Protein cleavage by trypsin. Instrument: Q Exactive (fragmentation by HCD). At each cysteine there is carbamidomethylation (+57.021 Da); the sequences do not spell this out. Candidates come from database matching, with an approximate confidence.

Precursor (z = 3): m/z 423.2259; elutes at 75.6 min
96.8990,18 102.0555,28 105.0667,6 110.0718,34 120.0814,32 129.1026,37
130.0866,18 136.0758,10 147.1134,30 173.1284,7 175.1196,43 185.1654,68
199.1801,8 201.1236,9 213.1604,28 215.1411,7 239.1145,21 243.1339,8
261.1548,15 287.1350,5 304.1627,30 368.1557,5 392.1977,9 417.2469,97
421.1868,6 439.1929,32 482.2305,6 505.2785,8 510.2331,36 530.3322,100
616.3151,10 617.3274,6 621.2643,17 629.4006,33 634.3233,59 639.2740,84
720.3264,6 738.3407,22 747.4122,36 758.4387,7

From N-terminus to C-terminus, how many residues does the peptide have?
The peptide has 11 residues.

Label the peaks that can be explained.
175.1196 -> y1; 304.1627 -> y2; 417.2469 -> y3; 530.3322 -> y4; 629.4006 -> y5; 758.4387 -> y6; 239.1145 -> b2; 368.1557 -> b3; 439.1929 -> b4; 510.2331 -> b5; 639.2740 -> b6; 738.3407 -> b7; 287.1350 -> y2-NH3; 421.1868 -> b4-H2O; 621.2643 -> b6-H2O; 720.3264 -> b7-H2O; 185.1654 -> internal VL-CO; 213.1604 -> internal VL; 215.1411 -> internal LE-CO; 243.1339 -> internal LE; 102.0555 -> imm E; 110.0718 -> imm H

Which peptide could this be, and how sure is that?
HTEAAEVLLER, 0.99

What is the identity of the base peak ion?
At m/z 530.3322: y4, corresponding to the last 4 residues (LLER), charge 1+.

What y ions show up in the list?
y1, y2, y3, y4, y5 and y6.

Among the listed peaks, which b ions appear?
b2, b3, b4, b5, b6 and b7.

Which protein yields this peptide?
3-hydroxyisobutyryl-CoA hydrolase, mitochondrial (Hibch, Q8QZS1), residues 31 to 41.